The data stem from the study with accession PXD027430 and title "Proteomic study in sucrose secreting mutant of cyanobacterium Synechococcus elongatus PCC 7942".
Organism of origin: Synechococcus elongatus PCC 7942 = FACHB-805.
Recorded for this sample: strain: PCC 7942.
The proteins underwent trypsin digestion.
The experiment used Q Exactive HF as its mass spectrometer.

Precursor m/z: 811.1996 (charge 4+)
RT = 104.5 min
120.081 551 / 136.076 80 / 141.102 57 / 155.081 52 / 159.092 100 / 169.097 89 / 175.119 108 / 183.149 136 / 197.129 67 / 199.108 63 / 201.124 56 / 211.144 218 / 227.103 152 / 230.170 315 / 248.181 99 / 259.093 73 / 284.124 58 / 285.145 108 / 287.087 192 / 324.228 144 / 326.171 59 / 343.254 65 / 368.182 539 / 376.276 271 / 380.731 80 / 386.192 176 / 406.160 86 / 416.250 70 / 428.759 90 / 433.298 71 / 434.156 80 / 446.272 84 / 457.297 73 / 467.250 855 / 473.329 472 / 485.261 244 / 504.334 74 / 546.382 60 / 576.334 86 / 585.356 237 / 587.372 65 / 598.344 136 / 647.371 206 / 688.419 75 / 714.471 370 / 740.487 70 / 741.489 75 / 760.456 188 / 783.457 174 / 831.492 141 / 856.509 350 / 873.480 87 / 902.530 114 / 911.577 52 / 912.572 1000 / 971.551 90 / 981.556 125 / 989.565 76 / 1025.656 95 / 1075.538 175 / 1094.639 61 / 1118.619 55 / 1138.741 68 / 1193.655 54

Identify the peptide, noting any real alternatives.
(tmt)-FQAALAASFGPEWAATDPLLVPATNPK(tmt)
P(correct): 99%
Other possibilities: none

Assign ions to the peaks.
120.081 F immonium
159.092 W immonium
230.170 tag ion
284.124 int. GPE
324.228 int. PLL
326.171 int. DPL
376.276 y(1)
428.759 y(6)^2+
473.329 y(2)
576.334 b(3)
587.372 y(3)
647.371 b(4)
688.419 y(4)
760.456 b(5)
783.457 y(13)^2+
831.492 b(6)
856.509 y(6)
902.530 b(7)
971.551 b(8)-H2O
989.565 b(8)
1118.619 b(9)-H2O
1193.655 b(10)

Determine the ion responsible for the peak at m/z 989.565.
Ion: b(8). m/z: 989.565. Corresponds to the first 8 residues (FQAALAAS), charge 1+.